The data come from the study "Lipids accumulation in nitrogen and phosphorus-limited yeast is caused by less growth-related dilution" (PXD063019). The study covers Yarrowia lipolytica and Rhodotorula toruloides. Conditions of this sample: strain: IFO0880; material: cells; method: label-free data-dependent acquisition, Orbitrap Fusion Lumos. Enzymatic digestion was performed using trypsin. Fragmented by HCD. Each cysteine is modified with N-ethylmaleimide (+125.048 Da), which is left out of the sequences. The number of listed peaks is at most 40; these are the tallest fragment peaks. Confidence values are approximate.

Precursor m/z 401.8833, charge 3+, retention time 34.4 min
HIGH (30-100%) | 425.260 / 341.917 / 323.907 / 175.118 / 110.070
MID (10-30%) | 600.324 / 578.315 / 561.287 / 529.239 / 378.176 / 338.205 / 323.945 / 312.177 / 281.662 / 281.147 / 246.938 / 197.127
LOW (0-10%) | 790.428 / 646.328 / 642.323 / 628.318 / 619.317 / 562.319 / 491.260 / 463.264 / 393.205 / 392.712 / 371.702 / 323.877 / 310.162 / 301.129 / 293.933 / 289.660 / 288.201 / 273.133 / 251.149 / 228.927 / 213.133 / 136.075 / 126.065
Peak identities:
- 175.118: y1
- 288.201: y2
- 425.260: y3
- 213.133: y3(2+)
- 562.319: y4
- 281.662: y4(2+)
- 338.205: y5(2+)
- 790.428: y6
- 301.129: b2
- 529.239: b4
- 642.323: b5
- 273.133: a2
- 110.070: H immonium
- 136.075: Y immonium
Best match: HYLDLHHLR [confident, 99%]
Chemical formula: C55H82N18O13
Calculated monoisotopic mass: 1202.6309 Da
Error: -2.3 ppm
Intensity explained: 36%
Order not fixed by the main ion series: H1-Y2